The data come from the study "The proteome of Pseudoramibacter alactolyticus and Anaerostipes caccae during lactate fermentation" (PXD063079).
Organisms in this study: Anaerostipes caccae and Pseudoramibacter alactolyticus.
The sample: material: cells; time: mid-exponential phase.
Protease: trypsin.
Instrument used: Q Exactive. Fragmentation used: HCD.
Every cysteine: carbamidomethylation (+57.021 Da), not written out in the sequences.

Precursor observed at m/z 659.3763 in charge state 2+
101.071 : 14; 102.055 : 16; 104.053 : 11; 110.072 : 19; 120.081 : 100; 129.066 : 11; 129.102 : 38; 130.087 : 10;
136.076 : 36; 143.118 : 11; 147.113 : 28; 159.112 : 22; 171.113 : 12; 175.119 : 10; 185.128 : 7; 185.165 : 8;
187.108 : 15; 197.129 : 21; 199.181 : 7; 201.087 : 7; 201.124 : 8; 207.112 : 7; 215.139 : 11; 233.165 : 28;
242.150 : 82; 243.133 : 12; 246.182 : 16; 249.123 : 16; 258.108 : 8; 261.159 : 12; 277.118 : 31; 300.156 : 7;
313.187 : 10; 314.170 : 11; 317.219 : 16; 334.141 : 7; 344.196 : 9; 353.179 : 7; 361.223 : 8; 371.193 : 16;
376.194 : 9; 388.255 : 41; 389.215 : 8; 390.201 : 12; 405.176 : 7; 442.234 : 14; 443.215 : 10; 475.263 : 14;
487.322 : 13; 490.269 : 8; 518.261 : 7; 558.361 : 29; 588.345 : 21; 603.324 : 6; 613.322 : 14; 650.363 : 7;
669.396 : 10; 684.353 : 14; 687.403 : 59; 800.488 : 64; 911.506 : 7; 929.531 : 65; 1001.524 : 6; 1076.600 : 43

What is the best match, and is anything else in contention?
- GALFEIEAVAAVK, probability 99%

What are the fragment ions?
[(101.071, "a2"), (102.055, "immonium E"), (120.081, "immonium F"), (129.066, "b2"), (129.102, "y1-H2O"), (130.087, "y1-NH3"), (143.118, "AV-CO internal"), (147.113, "y1"), (171.113, "AV internal"), (185.128, "AL internal"), (201.087, "EA internal"), (215.139, "EI-CO internal"), (233.165, "LF-CO internal"), (242.150, "b3"), (243.133, "EI internal"), (246.182, "y2"), (249.123, "FE-CO internal"), (261.159, "LF internal"), (277.118, "FE internal"), (300.156, "EAV internal"), (313.187, "AVAA internal"), (314.170, "IEA internal"), (317.219, "y3"), (361.223, "a4"), (371.193, "EAVA internal"), (388.255, "y4"), (389.215, "b4"), (390.201, "LFE internal"), (443.215, "EIEA internal"), (487.322, "y5"), (490.269, "a5"), (518.261, "b5"), (558.361, "y6"), (669.396, "y7-H2O"), (687.403, "y7"), (800.488, "y8"), (929.531, "y9"), (1001.524, "b10"), (1076.600, "y10")]

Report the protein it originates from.
Endoribonuclease L-PSP (ANACAC_01031, B0MBL0, Anaerostipes caccae), residues 143 to 155.

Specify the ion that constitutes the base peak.
The ion observed at m/z 120.081 is immonium F. It represents the immonium ion of phenylalanine.

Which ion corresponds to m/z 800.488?
The ion at m/z 800.488 is y8, corresponding to the last 8 residues (IEAVAAVK), charge 1+.